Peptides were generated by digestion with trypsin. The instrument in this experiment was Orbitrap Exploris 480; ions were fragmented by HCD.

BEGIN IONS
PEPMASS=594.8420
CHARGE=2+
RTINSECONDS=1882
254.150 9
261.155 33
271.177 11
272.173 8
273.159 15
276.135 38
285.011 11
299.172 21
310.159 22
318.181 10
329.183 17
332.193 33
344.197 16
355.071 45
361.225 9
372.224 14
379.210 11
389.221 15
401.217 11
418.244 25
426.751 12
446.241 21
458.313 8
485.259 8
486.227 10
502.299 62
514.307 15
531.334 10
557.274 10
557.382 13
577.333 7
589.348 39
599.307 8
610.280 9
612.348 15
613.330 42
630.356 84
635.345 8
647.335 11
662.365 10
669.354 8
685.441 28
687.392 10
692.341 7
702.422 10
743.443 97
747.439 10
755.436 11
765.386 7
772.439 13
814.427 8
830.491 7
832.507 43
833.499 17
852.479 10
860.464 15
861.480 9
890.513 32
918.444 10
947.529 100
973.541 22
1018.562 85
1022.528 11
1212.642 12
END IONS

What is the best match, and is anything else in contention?
  GLAGFIQGLANK, probability 99%

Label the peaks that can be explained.
y9 (947.529), y7 (743.443), y10 (1018.562), y6 (630.356), y5 (502.299), y6-NH3 (613.330), internal AGF (276.135), y3 (332.193), y2 (261.155), y8 (890.513), a5 (418.244), b4 (299.172), b5 (446.241), internal FIQ (389.221), y7 2+ (372.224), a4 (271.177), internal GFI (318.181), b7 (687.392)

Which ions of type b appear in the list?
b4, b5 and b7.

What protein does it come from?
enoyl-CoA hydratase (BHS09_26995, A0AAE6G3J0), residues 237 to 248 (other genes whose proteins hold it: 1).

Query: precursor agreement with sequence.
Error +2.7 ppm vs. calculated m/z 594.8404.

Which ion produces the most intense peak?
The signal at m/z 947.529 is annotated y9: the last 9 residues (GFIQGLANK), charge 1+.